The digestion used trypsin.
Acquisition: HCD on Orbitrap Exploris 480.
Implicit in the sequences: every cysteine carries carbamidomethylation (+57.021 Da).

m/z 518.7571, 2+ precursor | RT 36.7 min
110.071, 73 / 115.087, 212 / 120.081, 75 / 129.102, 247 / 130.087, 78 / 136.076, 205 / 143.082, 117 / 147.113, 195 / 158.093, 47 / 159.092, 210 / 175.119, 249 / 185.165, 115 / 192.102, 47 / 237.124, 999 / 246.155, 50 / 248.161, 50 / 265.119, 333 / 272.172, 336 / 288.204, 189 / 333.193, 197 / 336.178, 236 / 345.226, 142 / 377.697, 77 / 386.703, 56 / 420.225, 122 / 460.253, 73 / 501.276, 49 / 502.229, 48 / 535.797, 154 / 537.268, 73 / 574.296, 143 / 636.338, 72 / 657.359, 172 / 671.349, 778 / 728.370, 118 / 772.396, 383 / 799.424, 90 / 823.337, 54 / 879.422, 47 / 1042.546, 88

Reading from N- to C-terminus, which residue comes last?
It is arginine (R).

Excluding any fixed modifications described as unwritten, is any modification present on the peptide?
No reportable modification.

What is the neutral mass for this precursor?
The value is 1035.500 Da, the product of (m/z − 1.00728) and 2.

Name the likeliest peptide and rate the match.
TYTPNDVAR - very strong, 99%

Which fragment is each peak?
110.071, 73 unassigned / 115.087, 212 unassigned / 120.081, 75 unassigned / 129.102, 247 unassigned / 130.087, 78 unassigned / 136.076, 205 imm. Y / 143.082, 117 unassigned / 147.113, 195 unassigned / 158.093, 47 y1-NH3 / 159.092, 210 unassigned / 175.119, 249 y1 / 185.165, 115 unassigned / 192.102, 47 unassigned / 237.124, 999 a2 / 246.155, 50 y2 / 248.161, 50 unassigned / 265.119, 333 b2 / 272.172, 336 unassigned / 288.204, 189 unassigned / 333.193, 197 unassigned / 336.178, 236 y6++ / 345.226, 142 y3 / 377.697, 77 y7-H2O++ / 386.703, 56 y7++ / 420.225, 122 unassigned / 460.253, 73 y4 / 501.276, 49 unassigned / 502.229, 48 unassigned / 535.797, 154 unassigned / 537.268, 73 unassigned / 574.296, 143 y5 / 636.338, 72 unassigned / 657.359, 172 unassigned / 671.349, 778 y6 / 728.370, 118 unassigned / 772.396, 383 y7 / 799.424, 90 unassigned / 823.337, 54 unassigned / 879.422, 47 unassigned / 1042.546, 88 unassigned

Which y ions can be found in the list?
y1, y2, y3, y4, y5, y6 and y7.

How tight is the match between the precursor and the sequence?
Since the calculated m/z is 518.7565, the error works out to +1.1 ppm.

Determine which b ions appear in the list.
b2.